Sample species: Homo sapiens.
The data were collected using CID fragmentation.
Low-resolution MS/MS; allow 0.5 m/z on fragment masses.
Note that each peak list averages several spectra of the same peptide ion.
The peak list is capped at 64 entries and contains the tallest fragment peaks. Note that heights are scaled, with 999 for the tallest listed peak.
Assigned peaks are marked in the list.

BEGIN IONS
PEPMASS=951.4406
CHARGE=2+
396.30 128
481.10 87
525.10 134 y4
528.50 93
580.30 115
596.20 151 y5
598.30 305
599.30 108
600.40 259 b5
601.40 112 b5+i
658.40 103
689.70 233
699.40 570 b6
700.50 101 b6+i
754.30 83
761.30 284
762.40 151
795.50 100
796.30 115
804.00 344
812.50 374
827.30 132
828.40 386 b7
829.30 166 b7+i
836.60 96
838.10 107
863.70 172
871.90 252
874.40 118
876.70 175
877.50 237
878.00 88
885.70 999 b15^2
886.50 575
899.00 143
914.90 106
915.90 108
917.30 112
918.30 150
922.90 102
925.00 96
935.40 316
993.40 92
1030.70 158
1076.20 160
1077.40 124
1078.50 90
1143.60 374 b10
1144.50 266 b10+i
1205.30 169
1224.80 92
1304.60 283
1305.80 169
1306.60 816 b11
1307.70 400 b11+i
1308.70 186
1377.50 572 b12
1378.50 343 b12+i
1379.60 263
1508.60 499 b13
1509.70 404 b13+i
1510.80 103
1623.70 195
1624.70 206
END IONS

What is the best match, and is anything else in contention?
{"KGWEVVESDLYAMNFN": "almost certain, 99%"}

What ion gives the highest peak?
The m/z 885.70 peak is b15^2, meaning the first 15 residues (KGWEVVESDLYAMNF), charge 2+.

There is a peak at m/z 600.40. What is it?
The ion b5 accounts for m/z 600.40: the first 5 residues (KGWEV), charge 1+.